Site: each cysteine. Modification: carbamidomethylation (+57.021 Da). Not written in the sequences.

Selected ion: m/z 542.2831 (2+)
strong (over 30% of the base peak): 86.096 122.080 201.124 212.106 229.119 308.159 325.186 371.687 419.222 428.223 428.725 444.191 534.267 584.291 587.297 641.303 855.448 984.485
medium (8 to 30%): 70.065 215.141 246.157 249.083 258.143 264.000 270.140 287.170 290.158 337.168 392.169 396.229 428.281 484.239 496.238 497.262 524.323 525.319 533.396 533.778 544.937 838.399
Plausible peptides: {"VELTGSHNAR": "99%"}
Formula: C44H74N16O16 | Calculated monoisotopic mass: 1082.5469 Da | Error: +4.4 ppm | Intensity explained: 51% | Bonds covered: 7 of 9 | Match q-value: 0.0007 | Measured neutral mass: 1082.552 Da
Matched peaks:
immonium L/I	86.096
a2	201.124
internal LT	215.141
b2	229.119
y2	246.157
y7++	371.687
y8-H2O++	419.222
y8++	428.223
y9-NH3++	484.239
y4	497.262
y5	584.291
b6	587.297
y6	641.303
b8	838.399
y8	855.448
y9	984.485

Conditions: Cleaved with trypsin. Fragmentation was done with CID.